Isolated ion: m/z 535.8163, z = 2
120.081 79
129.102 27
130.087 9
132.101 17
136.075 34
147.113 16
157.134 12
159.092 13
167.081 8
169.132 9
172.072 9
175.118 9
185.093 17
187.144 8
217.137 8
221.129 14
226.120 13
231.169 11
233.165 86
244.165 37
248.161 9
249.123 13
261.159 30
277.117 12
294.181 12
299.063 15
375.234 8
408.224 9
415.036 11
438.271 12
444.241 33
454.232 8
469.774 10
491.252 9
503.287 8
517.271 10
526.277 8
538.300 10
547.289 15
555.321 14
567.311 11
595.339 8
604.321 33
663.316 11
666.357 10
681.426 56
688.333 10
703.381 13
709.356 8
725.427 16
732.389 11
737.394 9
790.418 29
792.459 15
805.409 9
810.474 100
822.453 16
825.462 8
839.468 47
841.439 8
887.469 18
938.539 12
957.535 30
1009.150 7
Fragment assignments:
147.113	y1 +K
244.165	y2 +P
681.426	y7
810.474	y8 +E
957.535	y9 +F
261.159	b2 +IF
129.102	y1-H2O
130.087	y1-NH3
792.459	y8-H2O
233.165	a2
120.081	imm(F)
Peptide candidates:
* IFEGGPILPK	99%
Modified residues: none
Molecular formula: C52H83N11O13
Precursor mass error: +0.8 ppm
Bond coverage: 5 of 9
From protein: Targeting protein for Xklp2 isoform X1 (Tpx2, A0A9J7G6C5)
Position in protein: 413-422
Order not shown by the fragments: G4-L8

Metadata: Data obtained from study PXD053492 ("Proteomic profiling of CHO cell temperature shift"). Biological source: Cricetulus griseus. Conditions of this sample: strain: CHO-K1 (monoclonal antibody producing); material: cells; medium: SFM-II; treatment: 37 °C (no shift). Digestion of the proteins employed trypsin. Peptides were fragmented with HCD and the spectra were recorded on Orbitrap Eclipse.